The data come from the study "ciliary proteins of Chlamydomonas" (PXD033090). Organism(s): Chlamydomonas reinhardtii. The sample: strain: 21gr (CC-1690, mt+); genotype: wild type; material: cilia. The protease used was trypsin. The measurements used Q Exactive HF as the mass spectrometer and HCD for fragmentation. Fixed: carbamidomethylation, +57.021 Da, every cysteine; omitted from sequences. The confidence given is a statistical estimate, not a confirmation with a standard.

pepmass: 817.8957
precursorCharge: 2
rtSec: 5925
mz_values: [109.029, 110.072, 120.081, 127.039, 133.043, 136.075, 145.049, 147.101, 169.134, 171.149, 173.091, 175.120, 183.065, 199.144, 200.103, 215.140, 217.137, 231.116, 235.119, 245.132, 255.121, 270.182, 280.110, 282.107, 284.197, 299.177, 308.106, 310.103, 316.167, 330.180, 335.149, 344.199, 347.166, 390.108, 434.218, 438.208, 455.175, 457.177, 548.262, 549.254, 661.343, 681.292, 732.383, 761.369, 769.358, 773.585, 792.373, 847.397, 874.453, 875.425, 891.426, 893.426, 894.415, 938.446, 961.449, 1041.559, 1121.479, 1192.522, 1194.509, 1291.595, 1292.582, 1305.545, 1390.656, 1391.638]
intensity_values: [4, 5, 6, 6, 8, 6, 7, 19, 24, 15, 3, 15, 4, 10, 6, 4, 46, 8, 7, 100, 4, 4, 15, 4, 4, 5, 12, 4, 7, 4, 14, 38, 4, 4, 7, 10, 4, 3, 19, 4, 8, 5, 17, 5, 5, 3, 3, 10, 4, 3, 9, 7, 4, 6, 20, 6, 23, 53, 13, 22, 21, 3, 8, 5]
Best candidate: LMVVACNDAINVCR
How sure: 99%
Precursor error: +1.8 ppm
Intensity explained: 61%
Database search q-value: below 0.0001
Measured neutral mass: 1633.777 Da
What each peak is:
133.04: C(cam) immonium
171.15: int. VV-CO
175.12: y1
199.14: int. VV
217.14: a2
231.12: int. MV
245.13: b2
270.18: int. VVA
335.15: y2
344.20: b3
390.11: int. CND
434.22: y3
548.26: y4
661.34: y5
732.38: y6
847.40: y7
961.45: y8
1121.48: y9
1192.52: y10
1291.60: y11
1390.66: y12